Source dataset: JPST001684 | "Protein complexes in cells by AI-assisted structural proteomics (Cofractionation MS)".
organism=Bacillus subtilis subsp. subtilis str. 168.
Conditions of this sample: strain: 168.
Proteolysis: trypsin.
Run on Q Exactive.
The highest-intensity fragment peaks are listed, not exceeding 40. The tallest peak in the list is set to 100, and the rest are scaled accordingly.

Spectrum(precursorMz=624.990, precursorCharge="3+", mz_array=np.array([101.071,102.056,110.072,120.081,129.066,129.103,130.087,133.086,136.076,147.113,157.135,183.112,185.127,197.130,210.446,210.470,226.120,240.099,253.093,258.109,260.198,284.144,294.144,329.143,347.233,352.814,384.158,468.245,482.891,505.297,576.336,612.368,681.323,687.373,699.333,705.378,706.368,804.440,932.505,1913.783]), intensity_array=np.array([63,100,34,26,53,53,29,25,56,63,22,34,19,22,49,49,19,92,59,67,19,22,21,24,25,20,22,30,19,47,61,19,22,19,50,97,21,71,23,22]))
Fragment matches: 101.07 = a1, 102.06 = Imm-E, 129.10 = y1-H2O, 130.09 = y1-NH3, 147.11 = y1, 260.20 = y2, 329.14 = int QEA, 347.23 = y3, 505.30 = y5, 576.34 = y6, 681.32 = b6-H2O, 687.37 = y7-H2O, 699.33 = b6, 705.38 = y7, 804.44 = y8, 932.51 = y9
What it could be:
  QLEQEALEQVEAASSLK - fairly high
Modified residues: none | Organism: Bacillus subtilis | Observed mass: 1871.948 Da